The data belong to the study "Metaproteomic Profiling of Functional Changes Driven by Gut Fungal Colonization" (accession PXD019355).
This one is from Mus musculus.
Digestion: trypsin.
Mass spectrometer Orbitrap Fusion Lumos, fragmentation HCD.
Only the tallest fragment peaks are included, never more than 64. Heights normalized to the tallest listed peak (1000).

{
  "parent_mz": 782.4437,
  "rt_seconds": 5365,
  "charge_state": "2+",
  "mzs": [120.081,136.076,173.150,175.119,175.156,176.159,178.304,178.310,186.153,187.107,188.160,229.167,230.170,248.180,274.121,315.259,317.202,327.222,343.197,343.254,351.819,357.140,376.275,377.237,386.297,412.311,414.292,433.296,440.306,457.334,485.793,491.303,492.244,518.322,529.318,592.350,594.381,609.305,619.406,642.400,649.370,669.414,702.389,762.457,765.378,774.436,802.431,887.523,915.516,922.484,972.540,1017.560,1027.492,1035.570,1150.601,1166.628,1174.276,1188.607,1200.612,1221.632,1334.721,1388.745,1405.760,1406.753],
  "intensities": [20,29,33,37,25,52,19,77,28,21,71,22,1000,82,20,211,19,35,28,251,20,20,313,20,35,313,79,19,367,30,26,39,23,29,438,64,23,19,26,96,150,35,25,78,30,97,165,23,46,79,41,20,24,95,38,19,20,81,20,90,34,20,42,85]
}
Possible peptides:
  [TMT6plex]-IADLC[Carbamidomethyl]LGTDK[TMT6plex], 99%
Elemental formula: C62[13C]8H120N14[15N]2O21S; Mass error: -1.0 ppm; Intensity explained: 65%; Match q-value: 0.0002; Order taken from the database: none
Fragment annotation: y1 376.275, y2 491.303, y3 592.350, y4 649.370, y5 762.457, y6 922.484, y7 1035.570, y8 1150.601, y9 1221.632, b1 343.254, b2 414.292, b3 529.318, b4 642.400, b5 802.431, b6 915.516, b7 972.540, b9 1188.607, y7-H2O 1017.560, a1 315.259, a2 386.297, a5 774.436, a6 887.523, LC[Carbamidomethyl] internal 274.121, intact tag 230.170